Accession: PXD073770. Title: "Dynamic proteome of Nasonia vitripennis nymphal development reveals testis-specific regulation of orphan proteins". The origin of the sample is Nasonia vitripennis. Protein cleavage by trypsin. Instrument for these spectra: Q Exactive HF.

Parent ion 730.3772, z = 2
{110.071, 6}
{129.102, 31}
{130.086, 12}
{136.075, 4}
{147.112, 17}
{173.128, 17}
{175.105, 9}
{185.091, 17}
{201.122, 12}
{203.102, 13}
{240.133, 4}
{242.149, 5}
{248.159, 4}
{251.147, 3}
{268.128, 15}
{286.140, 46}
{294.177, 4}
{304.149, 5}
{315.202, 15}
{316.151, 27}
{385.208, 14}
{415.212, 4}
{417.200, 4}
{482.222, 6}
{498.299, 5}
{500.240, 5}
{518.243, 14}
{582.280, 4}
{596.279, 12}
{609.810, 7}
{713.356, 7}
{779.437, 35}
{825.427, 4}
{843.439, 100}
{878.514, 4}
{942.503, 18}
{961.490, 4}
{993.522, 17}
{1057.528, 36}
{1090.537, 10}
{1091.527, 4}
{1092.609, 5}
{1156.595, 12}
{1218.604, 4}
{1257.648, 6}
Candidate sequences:
#1 TTTVDVPTM[+15.9949]HITK (confidence 99%)
Mods: oxidation on M9
Calculated mass: 1458.7388 Da
Share of listed intensity explained: 78%
Cleavages seen: 8 of 12
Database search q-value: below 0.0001
Order taken from the database: P7-M9, H10-I11
Assigned peaks: 110.071 -> imm H | 129.102 -> y1-H2O | 130.086 -> y1-NH3 | 147.112 -> y1 | 173.128 -> TV-CO internal | 175.105 -> a2 | 185.091 -> b2-H2O | 201.122 -> TV internal | 203.102 -> b2 | 248.159 -> y2 | 251.147 -> HI internal | 286.140 -> b3-H2O | 304.149 -> b3 | 316.151 -> TVD internal | 385.208 -> b4-H2O | 498.299 -> y4 | 518.243 -> b5 | 596.279 -> PTM[+15.9949]HI internal | 779.437 -> y7-CH4SO | 825.427 -> y7-H2O | 843.439 -> y7 | 942.503 -> y8 | 1057.528 -> y9 | 1156.595 -> y10 | 1257.648 -> y11